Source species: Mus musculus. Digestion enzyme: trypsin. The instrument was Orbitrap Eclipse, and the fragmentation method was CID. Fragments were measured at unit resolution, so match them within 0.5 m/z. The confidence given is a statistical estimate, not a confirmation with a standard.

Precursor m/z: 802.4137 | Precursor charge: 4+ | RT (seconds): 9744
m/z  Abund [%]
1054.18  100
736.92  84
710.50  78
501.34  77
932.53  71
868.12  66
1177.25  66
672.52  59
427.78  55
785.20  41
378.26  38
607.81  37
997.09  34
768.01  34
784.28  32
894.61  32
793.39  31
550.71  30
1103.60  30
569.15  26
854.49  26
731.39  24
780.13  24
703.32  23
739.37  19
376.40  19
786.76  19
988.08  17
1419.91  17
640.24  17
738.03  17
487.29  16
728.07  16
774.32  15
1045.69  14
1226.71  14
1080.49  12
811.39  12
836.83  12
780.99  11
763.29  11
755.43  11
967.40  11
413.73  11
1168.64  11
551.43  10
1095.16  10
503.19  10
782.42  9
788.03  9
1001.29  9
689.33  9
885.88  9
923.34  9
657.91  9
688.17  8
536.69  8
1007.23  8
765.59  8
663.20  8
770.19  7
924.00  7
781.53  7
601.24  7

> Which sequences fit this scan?
(+229.16)-DSHWVFVNEEISDPEILDLVHSALGR
Confidence: 99%

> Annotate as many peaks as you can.
378.26 [b4++]; 427.78 [b5++]; 501.34 [b6++]; 503.19 [y5]; 550.71 [b7++]; 569.15 [b3]; 607.81 [b8++]; 640.24 [y6]; 663.20 [b9-H2O++]; 672.52 [b9++]; 703.32 [y19+++]; 710.50 [y13++]; 736.92 [b10++]; 739.37 [y7]; 755.43 [b4]; 768.01 [y14++]; 785.20 [y21+++]; 793.39 [b11++]; 811.39 [y15++]; 836.83 [b12++]; 854.49 [b5]; 868.12 [y16++]; 894.61 [b13++]; 932.53 [y17++]; 967.40 [y9]; 988.08 [y18-H2O++]; 997.09 [y18++]; 1001.29 [b6]; 1054.18 [y19++]; 1080.49 [y10]; 1103.60 [y20++]; 1177.25 [y21++]; 1226.71 [y22++]; 1419.91 [y13]